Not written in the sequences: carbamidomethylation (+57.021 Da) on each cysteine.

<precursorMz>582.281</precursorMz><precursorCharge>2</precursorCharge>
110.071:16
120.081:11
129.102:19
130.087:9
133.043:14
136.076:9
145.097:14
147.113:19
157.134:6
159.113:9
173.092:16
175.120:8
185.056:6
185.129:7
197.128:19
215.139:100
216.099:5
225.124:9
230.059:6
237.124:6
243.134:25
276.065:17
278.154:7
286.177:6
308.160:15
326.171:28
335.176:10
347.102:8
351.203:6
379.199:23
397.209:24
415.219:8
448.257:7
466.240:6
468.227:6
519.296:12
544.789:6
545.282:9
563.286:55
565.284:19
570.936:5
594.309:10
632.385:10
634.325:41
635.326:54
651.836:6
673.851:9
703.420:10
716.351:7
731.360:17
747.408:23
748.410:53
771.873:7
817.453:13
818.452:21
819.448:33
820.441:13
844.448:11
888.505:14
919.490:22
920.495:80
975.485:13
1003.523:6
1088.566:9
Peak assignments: 147.113 = y1 +K | 278.154 = y2 +M | 335.176 = y3 +G | 448.257 = y4 +L | 519.296 = y5 +A | 632.385 = y6 +L | 703.420 = y7 +A | 817.453 = y8 +N | 888.505 = y9 +A | 1003.523 = y10 +D | 276.065 = b2 +CD | 347.102 = b3 +A | 129.102 = y1-H2O | 130.087 = y1-NH3 | 133.043 = a1
What it could be:
- CDANALALGMK, probability 0.90
Modified residues: only the fixed ones; Formula: C47H82N14O16S2; Intensity explained: 16%; Neutral mass: 1162.547 Da; Order taken from the database: none
Probable second peptide in the scan: EITALAPSTMK, 2+, precursor 581.31. Ions: 243.134 = b2 | 379.199 = y3 | 415.219 = b4 | 563.286 = y5 | 634.325 = y6 | 747.408 = y7 | 919.490 = y9

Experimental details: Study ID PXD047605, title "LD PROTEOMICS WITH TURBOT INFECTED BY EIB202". Sample organism: Scophthalmus maximus. Conditions of this sample: material: liver lipid droplets; time: 48 hours post-injection; treatment: PBS injection (control). The protease used was trypsin. Instrument = Q Exactive HF; fragmentation = HCD.